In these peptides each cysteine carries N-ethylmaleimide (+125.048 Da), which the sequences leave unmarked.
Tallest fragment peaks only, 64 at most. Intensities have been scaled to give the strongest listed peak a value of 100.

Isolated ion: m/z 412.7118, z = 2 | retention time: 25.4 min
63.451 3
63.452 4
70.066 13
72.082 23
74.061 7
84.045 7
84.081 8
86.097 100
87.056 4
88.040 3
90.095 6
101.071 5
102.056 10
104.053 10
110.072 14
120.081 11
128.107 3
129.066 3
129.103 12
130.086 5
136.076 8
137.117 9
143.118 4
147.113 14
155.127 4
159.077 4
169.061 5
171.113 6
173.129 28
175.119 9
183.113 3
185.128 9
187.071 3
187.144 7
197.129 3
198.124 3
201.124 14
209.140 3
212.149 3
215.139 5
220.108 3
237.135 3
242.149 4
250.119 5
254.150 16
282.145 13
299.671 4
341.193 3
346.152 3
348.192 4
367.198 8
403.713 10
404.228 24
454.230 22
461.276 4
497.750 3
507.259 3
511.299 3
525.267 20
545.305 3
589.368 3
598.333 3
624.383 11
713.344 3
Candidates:
* EGIASGYK | secure, 99%
PTMs: none; Monoisotopic mass: 823.4076 Da; Error: +1.8 ppm; Matched intensity: 44%; Bonds covered: 6 of 7; Residues whose order the peaks leave open: G6-Y7
Assignments: 84.045 [imm. E-H2O]; 84.081 [imm. K-NH3]; 86.097 [imm. L/I]; 102.056 [a(1)]; 129.103 [y(1)-H2O]; 130.086 [y(1)-NH3]; 136.076 [imm. Y]; 147.113 [y(1)]; 159.077 [a(2)]; 169.061 [b(2)-H2O]; 187.071 [b(2)]; 242.149 [int(GIA)]; 282.145 [b(3)-H2O]; 348.192 [y(7)^2]; 367.198 [y(3)]; 454.230 [y(4)]; 507.259 [y(5)-H2O]; 525.267 [y(5)]

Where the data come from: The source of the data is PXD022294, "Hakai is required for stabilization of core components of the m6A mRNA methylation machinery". Sample: Drosophila melanogaster. Sample details: strain: S2R+; material: cells; silac mix: Hakai knockdown (heavy) vs lacZ control knockdown (light), forward. Proteins were cut into peptides with trypsin. Instrument: Q Exactive Plus (fragmentation by HCD).